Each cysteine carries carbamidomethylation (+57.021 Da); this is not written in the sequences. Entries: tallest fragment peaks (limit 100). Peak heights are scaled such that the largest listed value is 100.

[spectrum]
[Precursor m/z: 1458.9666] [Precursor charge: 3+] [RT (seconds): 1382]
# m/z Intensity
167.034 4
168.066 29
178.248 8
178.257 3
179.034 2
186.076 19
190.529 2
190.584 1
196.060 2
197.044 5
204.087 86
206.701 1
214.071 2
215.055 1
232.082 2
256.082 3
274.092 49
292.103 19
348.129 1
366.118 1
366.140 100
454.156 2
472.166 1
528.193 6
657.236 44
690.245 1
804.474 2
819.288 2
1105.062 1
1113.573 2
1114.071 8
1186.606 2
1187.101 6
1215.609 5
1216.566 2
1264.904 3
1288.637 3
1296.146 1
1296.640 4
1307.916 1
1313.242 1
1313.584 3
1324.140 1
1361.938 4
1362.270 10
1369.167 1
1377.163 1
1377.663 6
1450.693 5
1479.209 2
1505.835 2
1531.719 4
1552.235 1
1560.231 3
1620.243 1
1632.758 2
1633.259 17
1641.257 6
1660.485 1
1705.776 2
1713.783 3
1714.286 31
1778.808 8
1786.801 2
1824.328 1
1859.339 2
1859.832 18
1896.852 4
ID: unidentified
Precursor neutral mass: 4373.878 Da

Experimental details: The biological material was derived from Homo sapiens. Sample conditions: material: blood plasma IgG; clinical group: healthy control. Digestion protease: trypsin. Instrument and fragmentation method: Orbitrap Fusion Lumos, HCD.